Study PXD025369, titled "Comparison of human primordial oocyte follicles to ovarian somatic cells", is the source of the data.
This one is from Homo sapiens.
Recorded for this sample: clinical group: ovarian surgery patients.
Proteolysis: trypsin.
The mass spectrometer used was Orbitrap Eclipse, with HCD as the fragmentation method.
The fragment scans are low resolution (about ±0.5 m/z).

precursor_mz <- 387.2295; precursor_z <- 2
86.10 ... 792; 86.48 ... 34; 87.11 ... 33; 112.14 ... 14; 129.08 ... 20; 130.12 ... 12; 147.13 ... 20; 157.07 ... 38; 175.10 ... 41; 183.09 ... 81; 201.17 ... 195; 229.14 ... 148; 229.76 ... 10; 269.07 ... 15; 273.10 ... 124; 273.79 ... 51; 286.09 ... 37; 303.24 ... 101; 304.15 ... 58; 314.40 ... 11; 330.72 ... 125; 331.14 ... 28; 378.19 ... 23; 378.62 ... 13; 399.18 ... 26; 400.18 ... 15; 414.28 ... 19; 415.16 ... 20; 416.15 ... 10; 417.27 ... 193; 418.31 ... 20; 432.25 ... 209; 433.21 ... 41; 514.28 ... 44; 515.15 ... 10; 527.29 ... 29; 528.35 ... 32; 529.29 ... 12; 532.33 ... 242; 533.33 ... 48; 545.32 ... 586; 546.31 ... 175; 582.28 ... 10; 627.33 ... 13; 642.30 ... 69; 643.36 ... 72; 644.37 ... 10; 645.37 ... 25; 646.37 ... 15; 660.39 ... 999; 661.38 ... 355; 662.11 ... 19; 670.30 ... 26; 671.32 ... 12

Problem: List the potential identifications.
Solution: LDGKNVK
How sure: highly likely, 95%

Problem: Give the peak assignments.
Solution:
y1 +K: 147.13
y5: 545.32
y5++: 273.10
y6 +D: 660.39
y6++: 330.72
b2 +LD: 229.14
b3 +G: 286.09
y1-H2O: 129.08
y5-H2O: 527.29
y6-H2O: 642.30
y6-NH3: 643.36
a2: 201.17
precursor-H2O++: 378.19
y5 isotope: 546.31
y6-NH3 isotope: 644.37
y6 isotope: 661.38

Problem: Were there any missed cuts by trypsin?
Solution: 1 (after K4).

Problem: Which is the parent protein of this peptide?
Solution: Mitochondrial import receptor subunit TOM34 (TOMM34, Q15785), residues 256 to 262.

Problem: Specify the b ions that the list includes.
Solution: b2 and b3.

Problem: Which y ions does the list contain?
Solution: y1, y5 and y6.